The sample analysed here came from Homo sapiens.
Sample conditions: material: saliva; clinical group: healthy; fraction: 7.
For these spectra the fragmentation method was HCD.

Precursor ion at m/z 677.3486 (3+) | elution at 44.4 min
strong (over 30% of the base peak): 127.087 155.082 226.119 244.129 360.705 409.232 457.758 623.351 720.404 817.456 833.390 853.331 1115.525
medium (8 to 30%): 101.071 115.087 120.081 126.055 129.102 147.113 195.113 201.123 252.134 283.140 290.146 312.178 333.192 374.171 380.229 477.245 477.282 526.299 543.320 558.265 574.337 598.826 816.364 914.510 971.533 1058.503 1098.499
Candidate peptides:
* N(+0.98)GGQPPPGQPKGPPPPPGQPK - 0.80
* anything else - 0.20
Measured neutral mass: 2029.024 Da
Fragment matches:
147.113 → y1 +K
526.299 → y5
623.351 → y6 +P
312.178 → y6++
720.404 → y7 +P
360.705 → y7++
817.456 → y8 +P
409.232 → y8++
914.510 → y9 +P
457.758 → y9++
971.533 → y10 +G
129.102 → y1-H2O
816.364 → b9-H2O
127.087 → PG-CO internal
155.082 → PG internal
195.113 → PP internal
226.119 → QP internal
252.134 → PPG internal
283.140 → GQP internal
380.229 → PKGP internal
477.245 → PPPGQ internal
477.282 → PKGPP internal
574.337 → PKGPPP internal
101.071 → imm Q